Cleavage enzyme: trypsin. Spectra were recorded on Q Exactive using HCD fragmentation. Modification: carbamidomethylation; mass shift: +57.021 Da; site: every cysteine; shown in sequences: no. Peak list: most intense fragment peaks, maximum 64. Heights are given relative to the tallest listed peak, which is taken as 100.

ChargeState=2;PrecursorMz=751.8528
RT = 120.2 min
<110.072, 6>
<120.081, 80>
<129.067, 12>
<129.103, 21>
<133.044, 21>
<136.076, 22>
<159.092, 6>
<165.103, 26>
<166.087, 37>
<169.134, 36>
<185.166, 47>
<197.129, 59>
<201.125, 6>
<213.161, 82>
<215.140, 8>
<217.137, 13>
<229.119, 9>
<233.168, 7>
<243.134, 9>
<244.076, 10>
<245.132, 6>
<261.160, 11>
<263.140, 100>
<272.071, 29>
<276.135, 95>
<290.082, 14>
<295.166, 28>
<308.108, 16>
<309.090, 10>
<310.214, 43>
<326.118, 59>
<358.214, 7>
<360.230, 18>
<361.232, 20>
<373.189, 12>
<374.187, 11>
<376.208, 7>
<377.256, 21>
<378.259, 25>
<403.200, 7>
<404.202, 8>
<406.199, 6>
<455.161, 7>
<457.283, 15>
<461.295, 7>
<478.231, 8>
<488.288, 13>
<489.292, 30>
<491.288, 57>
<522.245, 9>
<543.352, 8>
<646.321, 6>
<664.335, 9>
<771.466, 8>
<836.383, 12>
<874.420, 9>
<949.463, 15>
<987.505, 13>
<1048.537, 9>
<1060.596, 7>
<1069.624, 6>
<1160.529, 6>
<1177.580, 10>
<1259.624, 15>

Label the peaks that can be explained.
120.08: F immonium | 326.12: y2+ | 166.09: y1+ | 133.04: C(cam) immonium | 308.11: y2-H2O+ | 949.46: b9+ | 836.38: b8+ | 1177.58: b11+ | 1048.54: b10+ | 664.34: b6+ | 478.23: b4+ | 455.16: y3+ | 646.32: b6-H2O+

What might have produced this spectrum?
{"SDKFSVGDIVECF": 0.99}

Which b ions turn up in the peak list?
b4, b6, b8, b9, b10 and b11.

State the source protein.
15-oxoprostaglandin 13-reductase (NEMVEDRAFT_v1g165928, A7S3A7), residues 90 to 102.

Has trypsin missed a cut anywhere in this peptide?
Uncut after K3; total 1.